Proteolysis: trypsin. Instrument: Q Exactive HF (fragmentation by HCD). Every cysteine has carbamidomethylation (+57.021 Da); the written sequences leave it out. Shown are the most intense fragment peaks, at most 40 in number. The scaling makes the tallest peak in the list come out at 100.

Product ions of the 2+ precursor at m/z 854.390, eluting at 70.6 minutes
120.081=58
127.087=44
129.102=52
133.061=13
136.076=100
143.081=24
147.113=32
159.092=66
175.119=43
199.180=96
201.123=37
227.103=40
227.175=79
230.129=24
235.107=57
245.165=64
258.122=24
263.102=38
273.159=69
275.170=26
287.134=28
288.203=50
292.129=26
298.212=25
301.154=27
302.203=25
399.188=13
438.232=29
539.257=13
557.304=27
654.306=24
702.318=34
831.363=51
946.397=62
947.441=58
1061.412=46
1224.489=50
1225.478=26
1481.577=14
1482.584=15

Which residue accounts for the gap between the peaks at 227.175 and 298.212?
Subtraction gives 71.037, which matches the residue mass of alanine (A) (71.037).

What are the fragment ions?
| m/z | ion |
|---|---|
| 136.076 | Imm-Y |
| 159.092 | Imm-W |
| 175.119 | y1 |
| 199.180 | a2 |
| 227.175 | b2 |
| 230.129 | int AW-CO |
| 258.122 | int AW |
| 298.212 | b3 |
| 539.257 | y5 |
| 702.318 | y6 |
| 831.363 | y7 |
| 946.397 | y8 |
| 1061.412 | y9 |
| 1224.489 | y10 |
| 1481.577 | y12 |
| 1482.584 | y12 iso1 |

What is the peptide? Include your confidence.
LIAWYDN(deam)EYGYSGR
Posterior probability: 99%
Close rivals: none in contention

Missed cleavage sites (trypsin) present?
None present.